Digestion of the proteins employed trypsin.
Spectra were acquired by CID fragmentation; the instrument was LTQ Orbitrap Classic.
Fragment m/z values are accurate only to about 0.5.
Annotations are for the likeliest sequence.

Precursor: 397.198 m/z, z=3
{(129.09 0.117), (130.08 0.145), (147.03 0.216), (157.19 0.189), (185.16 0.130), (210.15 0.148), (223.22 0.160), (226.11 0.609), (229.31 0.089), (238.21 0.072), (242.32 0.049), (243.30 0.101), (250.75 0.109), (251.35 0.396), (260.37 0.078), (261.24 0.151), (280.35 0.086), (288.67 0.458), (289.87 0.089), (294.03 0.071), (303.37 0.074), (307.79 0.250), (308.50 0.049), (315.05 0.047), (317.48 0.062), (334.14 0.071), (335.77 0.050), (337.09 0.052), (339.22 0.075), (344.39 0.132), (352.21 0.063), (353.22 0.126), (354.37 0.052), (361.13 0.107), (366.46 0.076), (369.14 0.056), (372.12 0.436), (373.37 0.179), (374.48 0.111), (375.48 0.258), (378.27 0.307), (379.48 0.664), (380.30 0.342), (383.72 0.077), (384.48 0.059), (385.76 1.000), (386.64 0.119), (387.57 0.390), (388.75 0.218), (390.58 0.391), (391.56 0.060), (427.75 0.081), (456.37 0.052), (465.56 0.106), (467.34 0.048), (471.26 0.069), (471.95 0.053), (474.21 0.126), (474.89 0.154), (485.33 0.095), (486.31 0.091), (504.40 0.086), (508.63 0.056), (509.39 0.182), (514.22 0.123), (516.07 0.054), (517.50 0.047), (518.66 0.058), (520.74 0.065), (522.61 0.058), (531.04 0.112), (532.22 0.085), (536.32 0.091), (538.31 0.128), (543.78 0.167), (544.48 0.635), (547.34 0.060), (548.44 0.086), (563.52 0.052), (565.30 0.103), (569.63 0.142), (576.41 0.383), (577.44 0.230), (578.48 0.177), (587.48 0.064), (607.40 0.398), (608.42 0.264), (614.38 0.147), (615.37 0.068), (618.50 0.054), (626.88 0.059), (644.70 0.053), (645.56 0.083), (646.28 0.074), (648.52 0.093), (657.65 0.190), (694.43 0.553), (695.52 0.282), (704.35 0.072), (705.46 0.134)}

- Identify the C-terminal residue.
  Lysine (K)

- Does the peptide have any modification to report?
  None.

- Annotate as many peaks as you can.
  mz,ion
147.03,y1+
261.24,y2+
390.58,y3+
576.41,y4+
288.67,y4++
705.46,y5+
353.22,y5++
538.31,y8++
485.33,b4+
614.38,b5+
307.79,b5++
465.56,b7++ or y7-H2O++
391.56,y3+ 13C
615.37,b5+ 13C

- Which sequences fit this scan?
    NKIEEWENK, 0.99